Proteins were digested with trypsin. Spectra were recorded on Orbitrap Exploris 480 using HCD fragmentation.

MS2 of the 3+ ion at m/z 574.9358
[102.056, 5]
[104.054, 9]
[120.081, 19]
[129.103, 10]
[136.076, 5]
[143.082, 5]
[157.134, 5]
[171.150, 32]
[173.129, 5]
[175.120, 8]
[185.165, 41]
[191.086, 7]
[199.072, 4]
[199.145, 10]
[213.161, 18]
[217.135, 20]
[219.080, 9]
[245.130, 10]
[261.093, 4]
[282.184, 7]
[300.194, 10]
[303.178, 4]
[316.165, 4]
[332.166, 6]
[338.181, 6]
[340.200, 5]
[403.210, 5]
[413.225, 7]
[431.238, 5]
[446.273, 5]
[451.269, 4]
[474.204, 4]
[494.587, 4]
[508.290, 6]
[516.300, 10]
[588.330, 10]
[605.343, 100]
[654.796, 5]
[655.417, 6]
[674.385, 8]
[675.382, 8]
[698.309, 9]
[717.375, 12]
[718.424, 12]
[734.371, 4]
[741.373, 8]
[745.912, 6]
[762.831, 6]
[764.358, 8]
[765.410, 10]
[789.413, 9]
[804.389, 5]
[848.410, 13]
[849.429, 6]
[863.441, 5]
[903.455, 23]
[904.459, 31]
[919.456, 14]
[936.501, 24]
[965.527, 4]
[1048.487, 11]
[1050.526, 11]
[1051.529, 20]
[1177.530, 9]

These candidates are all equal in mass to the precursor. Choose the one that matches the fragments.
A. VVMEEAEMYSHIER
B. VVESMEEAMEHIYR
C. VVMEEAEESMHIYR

Result: B, VVESMEEAMEHIYR. Per candidate, the matched b and y ions number 4 for A, 13 for B and 6 for C.

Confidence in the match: confident
Labelled peaks:
175.120,y1
338.181,y2
451.269,y3
588.330,y4
717.375,y5
848.410,y6
919.456,y7
1048.487,y8
1177.530,y9
654.796,y10++
698.309,y11++
762.831,y12++
199.145,b2
171.150,a2
300.194,a3
102.056,E immonium
104.054,M immonium
136.076,Y immonium